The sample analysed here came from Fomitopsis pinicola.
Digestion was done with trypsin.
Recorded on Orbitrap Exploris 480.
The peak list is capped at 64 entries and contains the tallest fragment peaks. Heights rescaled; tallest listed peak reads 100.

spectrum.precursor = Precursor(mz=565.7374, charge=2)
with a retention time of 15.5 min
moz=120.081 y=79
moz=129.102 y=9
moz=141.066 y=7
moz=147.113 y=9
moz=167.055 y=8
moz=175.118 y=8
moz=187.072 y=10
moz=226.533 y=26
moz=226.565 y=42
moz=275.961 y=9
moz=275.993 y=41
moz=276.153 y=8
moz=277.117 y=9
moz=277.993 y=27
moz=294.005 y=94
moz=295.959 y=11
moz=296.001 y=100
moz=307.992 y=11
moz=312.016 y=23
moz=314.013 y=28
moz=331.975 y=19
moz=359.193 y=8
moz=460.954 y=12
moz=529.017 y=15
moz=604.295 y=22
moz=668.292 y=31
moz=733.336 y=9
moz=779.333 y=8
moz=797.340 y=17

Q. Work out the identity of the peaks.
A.
ion	m/z
y1	147.11
y2	276.15
y6	668.29
y7	797.34
b2	187.07
y1-H2O	129.10
y3-H2O	359.19
y6-CH4SO	604.30
y7-CH4SO	733.34
imm. F	120.08

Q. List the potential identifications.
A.
1. EGFEGSM[+15.9949]TEK	0.99

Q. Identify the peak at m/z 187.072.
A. The m/z 187.072 peak is b2, meaning the first 2 residues (EG), charge 1+.

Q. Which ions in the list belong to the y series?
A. y1, y2, y6 and y7.

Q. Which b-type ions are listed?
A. b2.